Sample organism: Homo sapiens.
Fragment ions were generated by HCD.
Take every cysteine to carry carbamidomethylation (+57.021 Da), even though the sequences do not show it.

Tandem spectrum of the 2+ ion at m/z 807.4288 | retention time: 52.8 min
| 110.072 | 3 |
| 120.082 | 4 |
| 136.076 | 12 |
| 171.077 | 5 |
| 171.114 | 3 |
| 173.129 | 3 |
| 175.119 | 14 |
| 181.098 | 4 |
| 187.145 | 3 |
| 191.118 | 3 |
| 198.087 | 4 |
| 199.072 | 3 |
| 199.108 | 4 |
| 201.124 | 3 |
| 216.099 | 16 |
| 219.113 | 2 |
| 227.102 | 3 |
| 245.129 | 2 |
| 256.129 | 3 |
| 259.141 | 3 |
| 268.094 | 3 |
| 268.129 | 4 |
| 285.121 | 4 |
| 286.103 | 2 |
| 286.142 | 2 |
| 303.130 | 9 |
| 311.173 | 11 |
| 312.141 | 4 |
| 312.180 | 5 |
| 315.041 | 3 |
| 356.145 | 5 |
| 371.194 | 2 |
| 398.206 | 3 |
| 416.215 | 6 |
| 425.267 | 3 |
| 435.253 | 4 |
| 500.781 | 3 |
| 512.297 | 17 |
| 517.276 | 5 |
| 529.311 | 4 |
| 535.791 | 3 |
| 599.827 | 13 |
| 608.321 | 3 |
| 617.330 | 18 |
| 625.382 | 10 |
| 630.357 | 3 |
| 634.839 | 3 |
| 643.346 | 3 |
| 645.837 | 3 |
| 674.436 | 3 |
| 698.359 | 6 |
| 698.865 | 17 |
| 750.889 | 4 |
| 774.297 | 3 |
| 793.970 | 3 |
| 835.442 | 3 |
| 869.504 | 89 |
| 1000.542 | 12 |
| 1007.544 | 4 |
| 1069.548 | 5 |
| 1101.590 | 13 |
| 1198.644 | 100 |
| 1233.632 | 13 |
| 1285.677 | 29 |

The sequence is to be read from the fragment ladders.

The precursor appears at m/z 807.4288 with charge 2+; its neutral mass is 1612.843 Da.

y ions in order from the C-terminus, measured from water plus a proton (19.018):
y1 175.119: +156.101 = R
y2 312.180: +137.061 = H
y3 425.267: +113.087 = L/I
y4 512.297: +87.030 = S
y5 625.382: +113.085 = L/I
y7 869.504: +244.122 = a gap (could be F + P, or L/I + M, in either order)
y8 1000.542: +131.038 = M
y9 1101.590: +101.048 = T
y10 1198.644: +97.054 = P
y11 1285.677: +87.033 = S
Difference between MH+ and the last y ion: 328.17 = a stretch of undetermined residues

Start at 1.007 (a proton) and follow the b series from the N-terminus:
b2 201.124: +200.117 = a gap (could be L/I + S, or T + V, in either order)
b4 416.215: +215.091 = a gap (could be N + T, or Q + S, in either order)

Across the two ladders, b 201.124 to the complement of y 1285.677: 128.06 = Q

The steps fix <gap 200.117>QSPTM<gap 244.122>LSLHR, where a mass stands for residues that they leave open. L = Leu or Ile.

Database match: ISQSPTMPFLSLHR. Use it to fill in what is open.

200.117 = IS (calculated 200.116)
244.122 = PF (calculated 244.121)
Its calculated mass is 1612.840 Da, and the precursor gives 1612.843.

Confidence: confident
Annotated peaks:
- 175.12: y1+ +R
- 312.18: y2+ +H
- 425.27: y3+ +L
- 512.30: y4+ +S
- 625.38: y5+ +L
- 869.50: y7+ +PF
- 435.25: y7++
- 1000.54: y8+ +M
- 500.78: y8++
- 1101.59: y9+ +T
- 1198.64: y10+ +P
- 599.83: y10++
- 1285.68: y11+ +S
- 643.35: y11++
- 750.89: y13++ +SQ
- 201.12: b2+ +IS
- 416.22: b4+ +QS
- 634.84: y11-NH3++
- 698.36: y12-H2O++
- 698.87: y12-NH3++
- 311.17: b3-H2O+
- 398.21: b4-H2O+
- 173.13: a2+
- 171.11: PT-CO internal
- 181.10: PT-H2O internal
- 198.09: SQ-H2O internal
- 199.11: PT internal
- 216.10: SQ internal
- 245.13: PF internal
- 268.13: SPT-H2O internal
- 285.12: SQS-H2O internal
- 286.14: SPT internal
- 303.13: SQS internal
- 110.07: imm H
- 120.08: imm F